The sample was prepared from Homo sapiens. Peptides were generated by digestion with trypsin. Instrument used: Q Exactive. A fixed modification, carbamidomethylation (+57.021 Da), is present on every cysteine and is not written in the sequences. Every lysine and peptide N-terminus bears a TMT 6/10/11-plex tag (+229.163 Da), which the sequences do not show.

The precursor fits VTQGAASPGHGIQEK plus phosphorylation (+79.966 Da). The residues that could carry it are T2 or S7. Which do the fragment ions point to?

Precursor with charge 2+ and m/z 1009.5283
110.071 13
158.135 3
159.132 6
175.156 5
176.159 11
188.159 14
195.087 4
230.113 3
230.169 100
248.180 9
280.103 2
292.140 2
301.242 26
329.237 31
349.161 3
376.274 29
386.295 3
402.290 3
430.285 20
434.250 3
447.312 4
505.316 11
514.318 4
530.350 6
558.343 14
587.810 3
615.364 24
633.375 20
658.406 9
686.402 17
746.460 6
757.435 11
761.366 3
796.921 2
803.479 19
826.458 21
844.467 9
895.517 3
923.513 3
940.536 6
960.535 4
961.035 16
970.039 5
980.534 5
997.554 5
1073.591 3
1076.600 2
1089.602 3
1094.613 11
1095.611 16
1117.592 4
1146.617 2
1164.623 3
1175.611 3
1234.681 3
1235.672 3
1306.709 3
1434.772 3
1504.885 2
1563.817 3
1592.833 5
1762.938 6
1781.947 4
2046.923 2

Agreement with b2 at 430.285, b3 at 558.343 and b5 at 686.402 is found for S7 but not for T2. It is on S7, making the peptide VTQGAAS[+79.9663]PGHGIQEK.

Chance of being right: 99%
Annotation: 376.274 (y1) | 505.316 (y2) | 633.375 (y3) | 746.460 (y4) | 803.479 (y5) | 940.536 (y6) | 997.554 (y7) | 1094.613 (y8) | 329.237 (b1) | 430.285 (b2) | 558.343 (b3) | 615.364 (b4) | 686.402 (b5) | 757.435 (b6) | 1076.600 (y8-H2O) | 826.458 (b7-H3PO4) | 923.513 (b8-H3PO4) | 980.534 (b9-H3PO4) | 1117.592 (b10-H3PO4) | 587.810 (b11-H3PO4^2) | 301.242 (a1) | 402.290 (a2) | 530.350 (a3) | 658.406 (a5) | 960.535 (precursor-H3PO4^2) | 195.087 (int GH) | 230.113 (int TQ) | 292.140 (int PGH) | 349.161 (int PGHG) | 110.071 (Imm-H) | 230.169 (tag ion)